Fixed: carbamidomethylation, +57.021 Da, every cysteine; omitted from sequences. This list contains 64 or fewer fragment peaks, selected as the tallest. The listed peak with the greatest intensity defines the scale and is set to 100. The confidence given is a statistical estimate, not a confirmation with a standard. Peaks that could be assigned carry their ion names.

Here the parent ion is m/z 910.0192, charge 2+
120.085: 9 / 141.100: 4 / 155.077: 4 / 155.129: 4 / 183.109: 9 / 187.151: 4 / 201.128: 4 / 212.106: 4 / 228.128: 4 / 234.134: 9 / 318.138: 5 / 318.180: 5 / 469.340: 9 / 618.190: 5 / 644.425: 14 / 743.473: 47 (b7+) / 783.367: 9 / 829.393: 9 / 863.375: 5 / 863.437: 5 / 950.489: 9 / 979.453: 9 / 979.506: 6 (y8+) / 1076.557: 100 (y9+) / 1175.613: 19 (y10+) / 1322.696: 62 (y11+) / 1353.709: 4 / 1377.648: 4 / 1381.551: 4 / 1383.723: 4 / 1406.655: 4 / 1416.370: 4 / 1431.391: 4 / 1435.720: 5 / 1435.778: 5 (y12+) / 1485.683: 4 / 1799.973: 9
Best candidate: KALAIFVPCPSLIAYR (prob. 0.90)
Formula: C86H139N21O20S | Theoretical neutral mass: 1818.0226 Da | Matched intensity: 56% | Backbone bonds with an ion: 5 of 15 | Measured neutral mass: 1818.024 Da | Residues the ladder does not order: K1-A4, C9-R16

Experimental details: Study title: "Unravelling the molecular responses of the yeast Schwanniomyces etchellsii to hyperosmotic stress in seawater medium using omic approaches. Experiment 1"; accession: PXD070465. The sample: organism: Schwanniomyces etchellsii; strain: CECT 11406; material: yeast cells. The protease used was trypsin. The peptides were measured on TripleTOF 6600+.